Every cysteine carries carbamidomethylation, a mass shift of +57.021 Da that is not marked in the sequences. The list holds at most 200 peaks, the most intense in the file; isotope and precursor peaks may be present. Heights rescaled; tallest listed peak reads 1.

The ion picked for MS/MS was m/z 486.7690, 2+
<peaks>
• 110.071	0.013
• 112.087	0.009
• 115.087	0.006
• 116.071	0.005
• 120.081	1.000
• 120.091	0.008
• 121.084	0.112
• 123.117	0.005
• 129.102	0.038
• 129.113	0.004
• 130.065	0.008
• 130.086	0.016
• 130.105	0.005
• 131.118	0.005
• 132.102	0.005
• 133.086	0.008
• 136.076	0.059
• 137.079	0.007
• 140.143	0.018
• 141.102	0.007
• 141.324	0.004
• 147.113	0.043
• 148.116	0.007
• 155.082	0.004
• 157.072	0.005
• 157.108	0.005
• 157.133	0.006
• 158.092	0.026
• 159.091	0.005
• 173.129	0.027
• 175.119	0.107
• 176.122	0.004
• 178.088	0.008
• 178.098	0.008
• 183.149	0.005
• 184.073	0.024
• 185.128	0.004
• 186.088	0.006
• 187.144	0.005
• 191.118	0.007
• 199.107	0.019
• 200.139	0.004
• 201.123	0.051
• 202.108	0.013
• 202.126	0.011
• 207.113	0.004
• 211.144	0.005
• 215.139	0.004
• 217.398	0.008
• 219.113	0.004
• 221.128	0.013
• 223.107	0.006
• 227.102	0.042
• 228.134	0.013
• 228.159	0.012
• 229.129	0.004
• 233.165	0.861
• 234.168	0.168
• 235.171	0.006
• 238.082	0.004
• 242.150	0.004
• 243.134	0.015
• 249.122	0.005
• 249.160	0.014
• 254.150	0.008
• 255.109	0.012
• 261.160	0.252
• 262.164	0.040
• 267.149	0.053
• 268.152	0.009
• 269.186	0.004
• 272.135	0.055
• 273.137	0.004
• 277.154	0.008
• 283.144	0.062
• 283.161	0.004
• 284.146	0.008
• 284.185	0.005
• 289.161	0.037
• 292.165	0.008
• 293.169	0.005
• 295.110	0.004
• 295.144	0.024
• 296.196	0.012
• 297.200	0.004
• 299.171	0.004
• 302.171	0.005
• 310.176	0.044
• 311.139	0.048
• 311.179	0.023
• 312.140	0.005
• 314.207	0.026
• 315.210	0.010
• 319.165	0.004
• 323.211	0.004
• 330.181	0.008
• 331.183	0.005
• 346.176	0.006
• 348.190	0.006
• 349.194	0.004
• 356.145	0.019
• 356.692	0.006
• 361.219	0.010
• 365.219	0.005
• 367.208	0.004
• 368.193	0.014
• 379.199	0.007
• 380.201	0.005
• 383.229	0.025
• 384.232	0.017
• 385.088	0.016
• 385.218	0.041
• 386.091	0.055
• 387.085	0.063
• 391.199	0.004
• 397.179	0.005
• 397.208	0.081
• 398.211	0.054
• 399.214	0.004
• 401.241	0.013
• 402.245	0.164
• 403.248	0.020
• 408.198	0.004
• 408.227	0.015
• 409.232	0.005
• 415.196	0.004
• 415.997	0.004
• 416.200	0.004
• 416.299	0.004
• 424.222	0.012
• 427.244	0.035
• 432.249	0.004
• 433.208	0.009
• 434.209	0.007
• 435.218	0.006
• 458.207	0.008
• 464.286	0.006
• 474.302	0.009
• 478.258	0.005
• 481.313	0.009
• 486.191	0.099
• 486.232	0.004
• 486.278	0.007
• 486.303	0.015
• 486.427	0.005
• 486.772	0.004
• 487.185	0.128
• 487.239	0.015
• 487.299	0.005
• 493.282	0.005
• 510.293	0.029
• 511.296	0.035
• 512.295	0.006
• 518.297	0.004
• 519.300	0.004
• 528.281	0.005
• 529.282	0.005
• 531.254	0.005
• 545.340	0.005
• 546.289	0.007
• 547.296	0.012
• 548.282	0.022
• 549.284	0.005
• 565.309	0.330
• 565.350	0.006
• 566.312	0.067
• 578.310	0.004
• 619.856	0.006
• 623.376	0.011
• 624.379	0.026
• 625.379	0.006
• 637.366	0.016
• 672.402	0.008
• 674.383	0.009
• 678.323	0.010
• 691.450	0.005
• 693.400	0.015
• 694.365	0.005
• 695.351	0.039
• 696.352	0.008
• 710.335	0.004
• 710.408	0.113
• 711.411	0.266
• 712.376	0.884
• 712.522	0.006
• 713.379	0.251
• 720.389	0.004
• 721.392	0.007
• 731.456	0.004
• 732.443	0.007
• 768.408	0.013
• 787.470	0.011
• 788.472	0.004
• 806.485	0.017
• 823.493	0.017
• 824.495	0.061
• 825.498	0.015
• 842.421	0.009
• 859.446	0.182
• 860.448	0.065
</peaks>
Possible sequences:
  LFFYLNR [confident, 99%]
Modifications: none | Precursor mass error: +0.6 ppm | Intensity explained: 69% | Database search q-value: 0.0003 | Source protein: Cullin-1 (A0A0F7SSL9) | Protein positions: 126-132 | Organism: Phaffia rhodozyma | Precursor neutral mass: 971.523 Da
Peaks accounted for: 112.087 -> imm R-NH3, 120.081 -> imm F, 121.084 -> imm F M+1, 129.113 -> imm R, 136.076 -> imm Y, 137.079 -> imm Y M+1, 157.108 -> y1-H2O, 158.092 -> y1-NH3, 175.119 -> y1, 176.122 -> y1 M+1, 200.139 -> int LN-CO, 228.134 -> int LN, 233.165 -> a2, 234.168 -> a2 M+1, 235.171 -> a2 M+2, 249.160 -> int YL-CO, 261.160 -> b2, 262.164 -> b2 M+1, 267.149 -> int FF-CO, 268.152 -> int FF-CO M+1, 272.135 -> y2-NH3, 273.137 -> y2-NH3 M+1, 277.154 -> int YL, 283.144 -> int FY-CO, 283.161 -> y4²⁺, 284.146 -> int FY-CO M+1, 289.161 -> y2, 295.144 -> int FF, 311.139 -> int FY, 312.140 -> int FY M+1, 356.692 -> y5²⁺, 384.232 -> y3-H2O, 385.218 -> y3-NH3, 391.199 -> int YLN, 402.245 -> y3, 403.248 -> y3 M+1, 408.227 -> b3, 409.232 -> b3 M+1, 424.222 -> int FYL, 458.207 -> int FFY, 478.258 -> parent-NH3²⁺, 547.296 -> y4-H2O, 548.282 -> y4-NH3, 549.284 -> y4-NH3 M+1, 565.309 -> y4, 566.312 -> y4 M+1, 695.351 -> y5-NH3, 696.352 -> y5-NH3 M+1, 712.376 -> y5, 713.379 -> y5 M+1, 842.421 -> y6-NH3, 859.446 -> y6, 860.448 -> y6 M+1
Likely interfering peptide: FLSLLSYK [z=2] - 147.113 -> y1, 310.176 -> y2, 348.190 -> b3, 397.208 -> y3, 510.293 -> y4, 623.376 -> y5, 710.408 -> y6, 823.493 -> y7

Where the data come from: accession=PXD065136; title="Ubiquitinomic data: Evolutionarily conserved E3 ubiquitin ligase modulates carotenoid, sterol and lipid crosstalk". The sample was prepared from Phaffia rhodozyma. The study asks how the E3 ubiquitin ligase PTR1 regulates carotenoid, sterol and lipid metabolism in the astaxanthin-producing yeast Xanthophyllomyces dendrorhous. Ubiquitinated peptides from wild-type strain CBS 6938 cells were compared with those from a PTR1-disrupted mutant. Sample conditions: strain: CBS 6938; genotype: wild type; material: cells; time: 12 h culture; extract: K-ε-GG ubiquitin remnant peptide enrichment. Proteolytic enzyme: trypsin. Instrument = Q Exactive HF-X; fragmentation = HCD.